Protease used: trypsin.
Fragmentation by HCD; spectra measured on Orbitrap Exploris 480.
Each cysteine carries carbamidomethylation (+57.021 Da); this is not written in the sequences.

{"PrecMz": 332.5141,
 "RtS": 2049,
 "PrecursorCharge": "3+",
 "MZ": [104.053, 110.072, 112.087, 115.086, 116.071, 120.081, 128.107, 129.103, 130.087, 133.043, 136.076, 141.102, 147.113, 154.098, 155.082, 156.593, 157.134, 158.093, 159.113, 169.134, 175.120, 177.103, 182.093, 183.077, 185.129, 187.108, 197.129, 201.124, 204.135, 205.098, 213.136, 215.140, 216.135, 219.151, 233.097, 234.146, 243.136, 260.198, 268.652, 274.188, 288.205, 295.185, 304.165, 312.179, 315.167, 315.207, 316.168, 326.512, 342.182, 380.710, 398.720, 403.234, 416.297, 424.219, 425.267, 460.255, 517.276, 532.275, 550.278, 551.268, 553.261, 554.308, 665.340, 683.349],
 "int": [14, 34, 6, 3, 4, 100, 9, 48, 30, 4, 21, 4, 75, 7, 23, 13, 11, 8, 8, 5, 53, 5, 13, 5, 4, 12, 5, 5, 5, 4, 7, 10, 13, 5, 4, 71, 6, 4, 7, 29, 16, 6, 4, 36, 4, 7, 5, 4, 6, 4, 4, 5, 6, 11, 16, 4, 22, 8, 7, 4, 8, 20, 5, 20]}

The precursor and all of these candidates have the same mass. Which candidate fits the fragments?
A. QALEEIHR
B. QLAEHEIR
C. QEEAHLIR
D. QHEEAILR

Option A. Matched b and y ion counts: 9 for A, 5 for B, 2 for C and 2 for D.

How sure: 99%
Identified fragments: imm(H) (110.072) | imm(R-NH3) (112.087) | y2 2+ (156.593) | y1-NH3 (158.093) | y1 (175.120) | b2-H2O (182.093) | b2-NH3 (183.077) | y3 2+ (213.136) | y4-H2O 2+ (268.652) | y2 (312.179) | precursor-H2O 3+ (326.512) | y5 2+ (342.182) | y6 2+ (398.720) | b4-H2O (424.219) | y3 (425.267) | b5-H2O (553.261) | y4 (554.308) | y5-H2O (665.340) | y5 (683.349)